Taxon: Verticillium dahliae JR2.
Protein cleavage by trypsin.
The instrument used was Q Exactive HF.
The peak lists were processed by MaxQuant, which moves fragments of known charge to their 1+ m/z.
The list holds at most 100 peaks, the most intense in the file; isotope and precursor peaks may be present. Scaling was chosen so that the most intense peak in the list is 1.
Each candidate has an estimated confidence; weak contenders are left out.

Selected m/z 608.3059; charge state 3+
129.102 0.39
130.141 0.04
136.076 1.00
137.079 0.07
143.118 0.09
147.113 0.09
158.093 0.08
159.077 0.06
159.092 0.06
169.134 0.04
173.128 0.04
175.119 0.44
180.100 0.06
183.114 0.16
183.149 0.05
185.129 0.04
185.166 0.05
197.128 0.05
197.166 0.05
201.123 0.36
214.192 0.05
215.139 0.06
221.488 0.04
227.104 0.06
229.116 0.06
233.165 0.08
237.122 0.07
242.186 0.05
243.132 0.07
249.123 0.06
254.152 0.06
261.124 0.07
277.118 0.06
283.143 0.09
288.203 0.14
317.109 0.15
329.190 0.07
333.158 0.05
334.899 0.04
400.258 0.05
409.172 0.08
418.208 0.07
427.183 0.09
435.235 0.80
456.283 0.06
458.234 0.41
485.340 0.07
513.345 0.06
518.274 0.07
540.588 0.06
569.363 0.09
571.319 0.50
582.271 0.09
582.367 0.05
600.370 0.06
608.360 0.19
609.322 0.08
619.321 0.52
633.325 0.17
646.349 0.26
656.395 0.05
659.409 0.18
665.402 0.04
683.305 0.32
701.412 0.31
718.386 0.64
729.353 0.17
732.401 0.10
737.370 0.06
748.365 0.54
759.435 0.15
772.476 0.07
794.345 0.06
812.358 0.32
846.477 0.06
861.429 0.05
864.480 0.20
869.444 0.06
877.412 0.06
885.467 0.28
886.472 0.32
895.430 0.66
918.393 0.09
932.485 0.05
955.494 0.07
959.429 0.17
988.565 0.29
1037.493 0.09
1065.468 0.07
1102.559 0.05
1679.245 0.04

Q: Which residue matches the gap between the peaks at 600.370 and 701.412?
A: The gap equals 101.042 and corresponds to threonine (T), which has a residue mass of 101.048.

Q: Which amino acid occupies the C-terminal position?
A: Arginine, written R.

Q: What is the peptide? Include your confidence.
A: KISAISTYFETM[Oxidation]PYR - very strong, 99%

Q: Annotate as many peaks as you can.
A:
- 175.119: y1
- 435.235: y3
- 582.271: y4
- 812.358: y6
- 959.429: y7
- 242.186: b2
- 400.258: b4
- 513.345: b5
- 600.370: b6
- 701.412: b7
- 864.480: b8
- 158.093: y1-NH3
- 418.208: y3-NH3
- 518.274: y4-CH4SO
- 619.321: y5-CH4SO
- 333.158: y5-H2O^2+
- 748.365: y6-CH4SO
- 794.345: y6-H2O
- 895.430: y7-CH4SO
- 582.367: b6-H2O
- 846.477: b8-H2O
- 214.192: a2
- 485.340: a5
- 136.076: immonium Y
- 137.079: immonium Y isotope

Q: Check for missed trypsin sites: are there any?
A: missed=1; after K1.

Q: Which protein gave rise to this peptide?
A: Serine hydroxymethyltransferase (BJF96_g4155, A0A2J8F664), residues 155 to 169.

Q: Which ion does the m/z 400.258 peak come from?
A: The identity of the m/z 400.258 peak is b4: the first 4 residues (KISA), charge 1+.

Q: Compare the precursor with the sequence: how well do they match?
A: Theory gives m/z 608.3063; the error is then -0.7 ppm.